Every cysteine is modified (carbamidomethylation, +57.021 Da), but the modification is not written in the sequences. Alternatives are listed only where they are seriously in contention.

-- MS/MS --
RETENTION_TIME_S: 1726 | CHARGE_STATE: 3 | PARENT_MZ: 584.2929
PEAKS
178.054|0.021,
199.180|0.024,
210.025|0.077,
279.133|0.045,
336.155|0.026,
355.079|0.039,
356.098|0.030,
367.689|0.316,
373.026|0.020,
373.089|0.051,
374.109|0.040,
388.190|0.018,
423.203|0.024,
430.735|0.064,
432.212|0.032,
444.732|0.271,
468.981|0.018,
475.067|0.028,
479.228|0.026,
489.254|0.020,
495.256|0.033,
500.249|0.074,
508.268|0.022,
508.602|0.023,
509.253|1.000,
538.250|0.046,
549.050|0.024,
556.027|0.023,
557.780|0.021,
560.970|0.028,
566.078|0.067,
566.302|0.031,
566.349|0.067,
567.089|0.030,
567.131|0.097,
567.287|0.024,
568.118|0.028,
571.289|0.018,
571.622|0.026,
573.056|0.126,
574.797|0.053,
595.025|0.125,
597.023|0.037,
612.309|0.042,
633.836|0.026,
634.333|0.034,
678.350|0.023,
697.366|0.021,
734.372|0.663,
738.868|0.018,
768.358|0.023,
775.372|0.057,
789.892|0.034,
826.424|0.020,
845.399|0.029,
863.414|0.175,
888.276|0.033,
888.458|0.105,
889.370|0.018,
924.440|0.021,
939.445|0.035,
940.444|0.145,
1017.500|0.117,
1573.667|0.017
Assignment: TARPGEYLEPVDFEK
Confidence: almost certain, 99%
PTMs: none; Error: -0.3 ppm; Bonds covered: 7 of 14; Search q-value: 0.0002; Cleavage: one end was not made by the enzyme; Order not fixed by the main ion series: T1-A2, R3-E6, D12-K15
Matched peaks: 367.689: y6²⁺; 388.190: b7²⁺; 423.203: y7-H2O²⁺; 432.212: y7²⁺; 444.732: b8²⁺; 500.249: b9-H2O²⁺; 509.253: b9²⁺; 538.250: y4; 557.780: b10²⁺; 612.309: b6; 734.372: y6; 775.372: b7; 789.892: y13²⁺; 845.399: y7-H2O; 863.414: y7; 888.458: b8; 1017.500: b9

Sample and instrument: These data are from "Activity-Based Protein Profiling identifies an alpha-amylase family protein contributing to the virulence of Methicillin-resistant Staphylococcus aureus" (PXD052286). The specimen is from Staphylococcus aureus. Recorded for this sample: strain: USA300 JE2; material: cells; medium: tryptic soy agar with 100 mM MgCl2; time: 24 h growth; extract: streptavidin enrichment of probe-labelled proteins. Cleavage enzyme: trypsin. How were the spectra acquired? On LTQ Orbitrap, using CID.